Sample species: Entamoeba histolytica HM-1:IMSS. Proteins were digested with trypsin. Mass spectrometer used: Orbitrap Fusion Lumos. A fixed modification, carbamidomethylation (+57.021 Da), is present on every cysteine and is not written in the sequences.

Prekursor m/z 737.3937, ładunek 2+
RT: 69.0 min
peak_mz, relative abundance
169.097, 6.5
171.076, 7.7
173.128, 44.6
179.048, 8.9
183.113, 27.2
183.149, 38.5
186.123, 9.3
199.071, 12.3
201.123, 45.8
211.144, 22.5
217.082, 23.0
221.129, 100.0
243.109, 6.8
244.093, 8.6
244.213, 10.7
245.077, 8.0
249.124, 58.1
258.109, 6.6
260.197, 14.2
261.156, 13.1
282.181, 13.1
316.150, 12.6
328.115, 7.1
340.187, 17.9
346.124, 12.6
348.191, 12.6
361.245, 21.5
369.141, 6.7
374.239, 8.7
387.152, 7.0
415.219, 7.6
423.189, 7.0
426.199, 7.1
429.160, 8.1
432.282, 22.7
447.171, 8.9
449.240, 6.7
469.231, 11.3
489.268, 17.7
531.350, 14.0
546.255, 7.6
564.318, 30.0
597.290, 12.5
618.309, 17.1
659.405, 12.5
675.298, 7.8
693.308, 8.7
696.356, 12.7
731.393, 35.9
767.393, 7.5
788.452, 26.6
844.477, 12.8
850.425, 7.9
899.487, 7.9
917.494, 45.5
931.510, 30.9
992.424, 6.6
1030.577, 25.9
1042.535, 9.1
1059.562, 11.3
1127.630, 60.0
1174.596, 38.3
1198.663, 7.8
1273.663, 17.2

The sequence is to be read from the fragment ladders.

Neutral mass 1472.773 Da (precursor m/z 737.3937, 2+).

The y ions, taken from the C-terminus, build up from water plus a proton (19.018):
y2 261.156: +242.138 = a gap (could be E + L/I, or K + N, in either order)
y3 374.239: +113.083 = L/I
y4 489.268: +115.029 = D
y5 618.309: +129.041 = E
y6 731.393: +113.084 = L/I
y7 844.477: +113.084 = L/I
y8 931.510: +87.033 = S
y9 1059.562: +128.052 = Q
y10 1174.596: +115.034 = D
y11 1273.663: +99.067 = V
MH+ exceeds the last y ion by 200.12, corresponding to a gap (could be L/I + S, or T + V, in either order)

The b ions, taken from the N-terminus, build up from a proton (1.007):
b2 201.123: +200.116 = a gap (could be L/I + S, or T + V, in either order)
b4 415.219: +214.096 = a gap (could be D + V, in either order)

Together the steps give [gap 200.116]VDQSLLEDL[gap 242.138], with each open stretch written as its mass. Read L as L or I.

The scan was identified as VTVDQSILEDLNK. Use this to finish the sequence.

200.116 = VT (calculated 200.116)
242.138 = NK (calculated 242.138)
Total: 1472.772 Da calculated, 1472.773 Da from the precursor.

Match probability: 0.99
Annotation: 173.128 is a2, 183.113 is b2-H2O, 201.123 is b2, 261.156 is y2, 282.181 is b3-H2O, 316.150 is internal TVD, 374.239 is y3, 415.219 is b4, 489.268 is y4, 618.309 is y5, 731.393 is y6, 844.477 is y7, 931.510 is y8, 1042.535 is y9-NH3, 1059.562 is y9, 1174.596 is y10, 1273.663 is y11
Probably mixed in: TFVTDETSEAPLEEQVATLK, 3+, precursor 736.70. Ions: 249.124 is b2, 260.197 is y2, 348.191 is b3, 361.245 is y3, 432.282 is y4, 449.240 is b4, 531.350 is y5, 659.405 is y6, 693.308 is b6, 788.452 is y7, 917.494 is y8, 1030.577 is y9, 1127.630 is y10, 1198.663 is y11